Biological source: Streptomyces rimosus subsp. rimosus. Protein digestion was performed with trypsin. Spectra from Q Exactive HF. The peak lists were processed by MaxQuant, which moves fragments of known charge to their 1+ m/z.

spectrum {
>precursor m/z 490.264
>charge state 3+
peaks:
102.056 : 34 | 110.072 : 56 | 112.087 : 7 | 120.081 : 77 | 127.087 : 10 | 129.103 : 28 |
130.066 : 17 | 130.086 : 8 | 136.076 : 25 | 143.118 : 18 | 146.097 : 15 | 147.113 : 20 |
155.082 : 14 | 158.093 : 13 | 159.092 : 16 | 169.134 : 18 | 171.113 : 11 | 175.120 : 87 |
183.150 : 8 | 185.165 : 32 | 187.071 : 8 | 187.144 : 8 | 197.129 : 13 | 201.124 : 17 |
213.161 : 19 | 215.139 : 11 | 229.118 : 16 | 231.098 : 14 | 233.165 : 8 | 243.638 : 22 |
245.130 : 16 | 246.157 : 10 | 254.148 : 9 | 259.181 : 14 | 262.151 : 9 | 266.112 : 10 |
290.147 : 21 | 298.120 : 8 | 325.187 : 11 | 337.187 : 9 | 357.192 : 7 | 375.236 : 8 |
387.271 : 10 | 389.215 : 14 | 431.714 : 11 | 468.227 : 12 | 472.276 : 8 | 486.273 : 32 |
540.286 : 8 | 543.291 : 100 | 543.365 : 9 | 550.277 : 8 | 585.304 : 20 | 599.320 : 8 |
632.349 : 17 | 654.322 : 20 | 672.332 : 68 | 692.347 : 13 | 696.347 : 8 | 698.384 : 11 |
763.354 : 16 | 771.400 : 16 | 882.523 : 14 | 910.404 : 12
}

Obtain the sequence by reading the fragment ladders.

At charge 3+, a precursor m/z of 490.264 gives a neutral mass of 1467.770 Da.

y ladder, read from the C-terminal end, beginning with water plus a proton (19.018):
y1 175.120: +156.102 = R
y2 290.147: +115.027 = D
y3 389.215: +99.068 = V
y4 486.273: +97.058 = P
y5 543.291: +57.018 = G
y6 672.332: +129.041 = E
y7 771.400: +99.068 = V
The whole peptide (MH+) lies 697.38 above the last y ion, matching a gap, left open

Here is the b series, read from the N-terminus and starting from a proton (1.007):
b2 213.161: +212.154 = a gap that may be L/I + V (this step gives no order)
b? 585.304: +372.143 = a mass that would fit W + W
b? 698.384: +113.080 = L/I

Result: [212.154][372.143]LVEGPVDR, incomplete where a mass is shown. L = Leu or Ile.

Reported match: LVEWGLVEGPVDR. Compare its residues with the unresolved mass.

LV accounts for the 212.154 gap (calc. 212.152).
EWG accounts for the 372.143 gap (calc. 372.143).
The peptide's calculated mass is 1467.772 Da.

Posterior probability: 99%
Peak assignments: y1 175.120, y2 290.147, y3 389.215, y4 486.273, y4++ 243.638, y5 543.291, y6 672.332, y7 771.400, b2 213.161, b5 585.304, b6 698.384, y1-NH3 158.093, y6-H2O 654.322, a2 185.165, int GP-CO 127.087, int GL-CO 143.118, int GP 155.082, int PV-CO 169.134, int GL 171.113, int EG 187.071, int PV 197.129, int VE-CO 201.124, int VE 229.118, int GPV 254.148, int WGL 357.192, immonium E 102.056, immonium R-NH3 112.087, immonium W 159.092